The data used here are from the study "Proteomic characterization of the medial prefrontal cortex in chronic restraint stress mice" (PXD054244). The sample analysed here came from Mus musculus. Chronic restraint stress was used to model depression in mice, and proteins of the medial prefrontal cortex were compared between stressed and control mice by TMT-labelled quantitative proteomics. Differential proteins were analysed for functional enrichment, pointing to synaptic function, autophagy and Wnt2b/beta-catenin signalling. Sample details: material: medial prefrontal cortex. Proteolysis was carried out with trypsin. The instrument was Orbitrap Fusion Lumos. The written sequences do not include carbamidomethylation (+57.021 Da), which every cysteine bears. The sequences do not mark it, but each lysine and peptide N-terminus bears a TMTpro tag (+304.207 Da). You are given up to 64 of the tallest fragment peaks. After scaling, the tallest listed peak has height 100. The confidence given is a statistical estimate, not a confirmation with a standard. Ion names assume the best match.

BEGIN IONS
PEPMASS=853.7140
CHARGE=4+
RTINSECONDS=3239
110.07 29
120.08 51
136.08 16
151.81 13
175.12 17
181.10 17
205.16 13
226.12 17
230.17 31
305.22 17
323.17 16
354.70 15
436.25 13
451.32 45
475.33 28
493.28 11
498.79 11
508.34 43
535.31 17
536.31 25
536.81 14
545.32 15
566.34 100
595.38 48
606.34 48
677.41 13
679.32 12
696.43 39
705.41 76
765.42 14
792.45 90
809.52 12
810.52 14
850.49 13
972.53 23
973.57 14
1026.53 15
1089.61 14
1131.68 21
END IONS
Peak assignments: imm. F at 120.08, int(PGA) at 226.12, cleaved tag at 305.22, int(PPGA) at 323.17, int(PPGAL) at 436.25, y(1) at 451.32, y(2) at 508.34, b(2) at 535.31, y(9)^2 at 566.34, y(3) at 595.38, b(3) at 606.34, y(4) at 696.43, b(4) at 705.41, b(5) at 792.45, y(5) at 809.52, b(7)-H2O at 972.53, b(8) at 1089.61, y(9) at 1131.68
Interpretation: TEAVSPTVSQLSAVFENSEPPGALTSGK
Confidence in the match: 90%
Next best: -
Modified residues: only the fixed ones; Share of listed intensity explained: 66%; Bond coverage: 11 of 27; From protein: Neurabin-1 (Ppp1r9a, H3BJD6); Order taken from the database: T1-E2, P6-V8, S9-E19, P20-A23